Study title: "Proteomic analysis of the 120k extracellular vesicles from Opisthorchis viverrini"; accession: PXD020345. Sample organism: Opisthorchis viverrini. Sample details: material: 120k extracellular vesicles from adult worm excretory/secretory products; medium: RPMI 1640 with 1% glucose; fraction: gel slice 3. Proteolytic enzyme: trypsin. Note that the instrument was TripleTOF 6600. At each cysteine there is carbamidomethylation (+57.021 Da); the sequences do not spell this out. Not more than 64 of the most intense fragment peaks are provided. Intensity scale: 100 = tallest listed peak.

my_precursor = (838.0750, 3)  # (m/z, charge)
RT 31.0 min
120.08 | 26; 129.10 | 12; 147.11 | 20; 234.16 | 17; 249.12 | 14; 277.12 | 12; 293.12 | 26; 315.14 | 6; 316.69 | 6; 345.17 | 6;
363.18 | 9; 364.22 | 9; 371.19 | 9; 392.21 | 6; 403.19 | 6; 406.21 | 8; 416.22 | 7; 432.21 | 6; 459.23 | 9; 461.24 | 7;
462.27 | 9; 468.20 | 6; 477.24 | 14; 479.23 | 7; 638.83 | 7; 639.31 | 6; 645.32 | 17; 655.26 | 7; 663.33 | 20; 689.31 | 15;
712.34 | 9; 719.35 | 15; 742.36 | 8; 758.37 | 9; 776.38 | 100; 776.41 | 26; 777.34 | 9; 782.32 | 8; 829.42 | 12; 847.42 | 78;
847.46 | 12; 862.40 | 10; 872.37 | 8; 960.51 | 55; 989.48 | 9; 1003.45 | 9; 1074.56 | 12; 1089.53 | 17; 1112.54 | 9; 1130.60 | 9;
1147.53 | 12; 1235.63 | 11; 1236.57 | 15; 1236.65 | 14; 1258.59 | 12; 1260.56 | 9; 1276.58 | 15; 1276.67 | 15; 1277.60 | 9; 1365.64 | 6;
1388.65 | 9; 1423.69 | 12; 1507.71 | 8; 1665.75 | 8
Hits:
  YELASVNSPSVEFEIAGEQVESK: 0.99
PTMs: none
Molecular formula: C110H170N26O41
Monoisotopic mass: 2511.2017 Da
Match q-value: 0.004
Measured neutral mass: 2511.203 Da
Stretches of unproven order: Y1-E2, L3-A4, S5-V6, N7-V11, E12-F13, E18-V20, E21-S22
Fragment ions:
120.08 | 26 ?; 129.10 | 12 ?; 147.11 | 20 y1; 234.16 | 17 ?; 249.12 | 14 ?; 277.12 | 12 internal-EF; 293.12 | 26 b2; 315.14 | 6 ?; 316.69 | 6 ?; 345.17 | 6 ?;
363.18 | 9 y3; 364.22 | 9 ?; 371.19 | 9 internal-SPSV; 392.21 | 6 ?; 403.19 | 6 ?; 406.21 | 8 ?; 416.22 | 7 ?; 432.21 | 6 ?; 459.23 | 9 b4-H2O; 461.24 | 7 internal-FEIA;
462.27 | 9 ?; 468.20 | 6 ?; 477.24 | 14 b4; 479.23 | 7 ?; 638.83 | 7 ?; 639.31 | 6 ?; 645.32 | 17 b6-H2O; 655.26 | 7 ?; 663.33 | 20 b6; 689.31 | 15 internal-PSVEFE;
712.34 | 9 ?; 719.35 | 15 y6; 742.36 | 8 ?; 758.37 | 9 y7-H2O; 776.38 | 100 y7; 776.41 | 26 ?; 777.34 | 9 ?; 782.32 | 8 ?; 829.42 | 12 y8-H2O; 847.42 | 78 y8;
847.46 | 12 ?; 862.40 | 10 ?; 872.37 | 8 ?; 960.51 | 55 y9; 989.48 | 9 ?; 1003.45 | 9 ?; 1074.56 | 12 ?; 1089.53 | 17 y10; 1112.54 | 9 ?; 1130.60 | 9 ?;
1147.53 | 12 ?; 1235.63 | 11 ?; 1236.57 | 15 ?; 1236.65 | 14 ?; 1258.59 | 12 b12-H2O; 1260.56 | 9 ?; 1276.58 | 15 ?; 1276.67 | 15 ?; 1277.60 | 9 ?; 1365.64 | 6 y12;
1388.65 | 9 ?; 1423.69 | 12 b13; 1507.71 | 8 ?; 1665.75 | 8 ?